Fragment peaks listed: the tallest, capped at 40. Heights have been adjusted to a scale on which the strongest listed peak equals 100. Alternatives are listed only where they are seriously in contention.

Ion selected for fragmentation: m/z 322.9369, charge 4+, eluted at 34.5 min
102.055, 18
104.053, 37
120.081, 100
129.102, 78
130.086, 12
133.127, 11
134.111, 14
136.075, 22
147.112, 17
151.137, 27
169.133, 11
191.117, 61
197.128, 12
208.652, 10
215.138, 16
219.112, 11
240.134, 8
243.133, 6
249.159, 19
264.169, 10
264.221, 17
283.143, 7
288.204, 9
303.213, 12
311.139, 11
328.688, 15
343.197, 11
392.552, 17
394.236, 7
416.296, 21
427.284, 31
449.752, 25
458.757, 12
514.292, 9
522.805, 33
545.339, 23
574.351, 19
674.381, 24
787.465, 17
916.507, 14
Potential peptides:
1. LMKELEEIRK (near certain)
Molecular formula: C56H101N15O17S | Calculated monoisotopic mass: 1287.7221 Da | Matched intensity: 49% | Backbone bonds with an ion: 9 of 9 | Residues the ladder does not order: none
Fragment assignments:
102.055, 18 [E immonium]
104.053, 37 [M immonium]
120.081, 100 [unassigned]
129.102, 78 [y1-18]
130.086, 12 [y1-17]
133.127, 11 [unassigned]
134.111, 14 [unassigned]
136.075, 22 [unassigned]
147.112, 17 [y1]
151.137, 27 [unassigned]
169.133, 11 [unassigned]
191.117, 61 [unassigned]
197.128, 12 [unassigned]
208.652, 10 [y3^2+]
215.138, 16 [unassigned]
219.112, 11 [unassigned]
240.134, 8 [unassigned]
243.133, 6 [unassigned]
249.159, 19 [unassigned]
264.169, 10 [y4-18^2+]
264.221, 17 [unassigned]
283.143, 7 [unassigned]
288.204, 9 [unassigned]
303.213, 12 [y2]
311.139, 11 [unassigned]
328.688, 15 [y5-18^2+]
343.197, 11 [unassigned]
392.552, 17 [y9^3+]
394.236, 7 [y6^2+]
416.296, 21 [y3]
427.284, 31 [unassigned]
449.752, 25 [y7-18^2+]
458.757, 12 [y7^2+]
514.292, 9 [y8-17^2+]
522.805, 33 [y8^2+]
545.339, 23 [y4]
574.351, 19 [unassigned]
674.381, 24 [y5]
787.465, 17 [y6]
916.507, 14 [y7]

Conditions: Derived from Homo sapiens. Conditions of this sample: extract: whole proteome; method: triplex SILAC (light/medium/heavy), basic reversed-phase fractionation, Q Exactive; silac mix: light lenalidomide 1 uM, medium lenalidomide 10 uM, heavy DMSO; fraction: 06. Digestion: trypsin. The spectra were recorded with HCD fragmentation.